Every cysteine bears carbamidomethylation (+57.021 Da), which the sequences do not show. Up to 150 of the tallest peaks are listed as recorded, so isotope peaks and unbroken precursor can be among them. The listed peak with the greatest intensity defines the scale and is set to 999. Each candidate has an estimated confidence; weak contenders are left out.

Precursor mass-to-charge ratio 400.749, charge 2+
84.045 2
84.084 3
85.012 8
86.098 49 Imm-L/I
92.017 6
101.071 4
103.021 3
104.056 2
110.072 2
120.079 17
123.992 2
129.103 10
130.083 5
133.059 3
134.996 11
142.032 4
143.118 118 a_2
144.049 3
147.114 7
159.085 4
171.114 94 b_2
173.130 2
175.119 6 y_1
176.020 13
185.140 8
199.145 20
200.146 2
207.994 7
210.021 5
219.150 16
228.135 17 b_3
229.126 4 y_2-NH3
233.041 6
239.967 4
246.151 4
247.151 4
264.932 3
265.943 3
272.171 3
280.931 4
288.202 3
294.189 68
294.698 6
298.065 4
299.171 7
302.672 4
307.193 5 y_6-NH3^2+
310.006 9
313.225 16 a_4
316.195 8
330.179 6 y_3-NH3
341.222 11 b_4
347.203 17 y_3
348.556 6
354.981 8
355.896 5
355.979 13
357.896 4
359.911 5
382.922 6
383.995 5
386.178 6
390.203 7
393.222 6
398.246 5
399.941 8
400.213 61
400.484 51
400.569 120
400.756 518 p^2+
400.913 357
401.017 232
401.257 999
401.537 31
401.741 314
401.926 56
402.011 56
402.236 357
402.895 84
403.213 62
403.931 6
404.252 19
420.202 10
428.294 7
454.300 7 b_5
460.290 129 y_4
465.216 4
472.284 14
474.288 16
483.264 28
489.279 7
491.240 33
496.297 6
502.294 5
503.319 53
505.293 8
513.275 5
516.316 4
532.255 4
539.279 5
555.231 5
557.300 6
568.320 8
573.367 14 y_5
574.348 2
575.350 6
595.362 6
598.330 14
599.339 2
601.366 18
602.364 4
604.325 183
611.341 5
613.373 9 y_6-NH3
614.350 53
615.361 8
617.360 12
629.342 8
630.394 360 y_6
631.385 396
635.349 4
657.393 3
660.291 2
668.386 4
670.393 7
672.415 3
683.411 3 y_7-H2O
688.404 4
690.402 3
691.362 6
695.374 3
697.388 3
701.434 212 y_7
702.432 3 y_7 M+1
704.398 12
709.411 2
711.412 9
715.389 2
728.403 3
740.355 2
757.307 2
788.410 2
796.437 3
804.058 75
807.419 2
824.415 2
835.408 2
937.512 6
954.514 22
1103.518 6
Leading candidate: VAGILTAR (90%)
Molecular formula: C35H65N11O10
Theoretical neutral mass: 799.4916 Da
Bond coverage: 6 of 7
Stretches of unproven order: T6-A7

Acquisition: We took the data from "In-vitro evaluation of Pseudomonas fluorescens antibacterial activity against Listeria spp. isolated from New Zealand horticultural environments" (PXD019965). The sample material stems from Pseudomonas fluorescens. Sample details: material: cells; medium: BHI broth; time: 24 h growth; extract: whole-cell lysate, tryptic digest. Proteolytic enzyme: trypsin. Spectra from TripleTOF 6600.